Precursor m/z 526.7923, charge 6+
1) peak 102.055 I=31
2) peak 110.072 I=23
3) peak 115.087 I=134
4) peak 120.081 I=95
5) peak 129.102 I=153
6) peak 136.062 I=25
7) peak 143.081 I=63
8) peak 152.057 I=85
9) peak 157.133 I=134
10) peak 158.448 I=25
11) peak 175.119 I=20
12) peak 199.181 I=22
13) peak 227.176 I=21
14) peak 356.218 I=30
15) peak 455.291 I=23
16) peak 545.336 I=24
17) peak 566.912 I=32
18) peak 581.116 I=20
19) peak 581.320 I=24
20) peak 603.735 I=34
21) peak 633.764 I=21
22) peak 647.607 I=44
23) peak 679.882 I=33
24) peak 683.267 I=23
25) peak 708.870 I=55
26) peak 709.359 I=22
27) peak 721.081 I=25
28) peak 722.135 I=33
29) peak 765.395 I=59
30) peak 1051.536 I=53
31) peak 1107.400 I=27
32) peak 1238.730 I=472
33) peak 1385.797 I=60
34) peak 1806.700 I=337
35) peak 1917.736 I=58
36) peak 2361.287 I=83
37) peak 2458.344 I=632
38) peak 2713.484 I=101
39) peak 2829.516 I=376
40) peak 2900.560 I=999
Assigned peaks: 175.119 [y1 +R] | 545.336 [y5] | 1238.730 [y12] | 1385.797 [y13 +F] | 2361.287 [y22] | 2458.344 [y23 +P] | 2829.516 [y27] | 2900.560 [y28 +A] | 143.081 [b2 +AA] | 115.087 [a2] | 110.072 [imm H] | 120.081 [imm F]
Best hit: AAIADGAKPSDLNRPGHVFPLRAQAGGVLTR (prob. 0.90)
Elemental formula: C138H227N45O40
Calculated mass: 3154.7112 Da
Mass error: -0.3 ppm
Bonds covered: 9 of 30
From protein: 3,4-dihydroxy-2-butanone 4-phosphate synthase (ribB, P0A7J1)
Protein positions: 120-150
Taxon: Escherichia coli
Order taken from the database: D5-K8, S10-V18, P20-G26, G27-T30

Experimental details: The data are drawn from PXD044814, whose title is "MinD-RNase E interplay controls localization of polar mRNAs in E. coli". The origin of the sample is Escherichia coli. Sample conditions: strain: chi1488 (minicell-producing); material: minicells (cell poles); extract: anti-GFP pull-down of MS2-GFP-bound RNA, on-bead tryptic digest. The enzyme used for digestion was trypsin. Acquisition was done on Q Exactive Plus. Peaks come from MaxQuant's processed lists, in which most multiply charged fragments are given as 1+.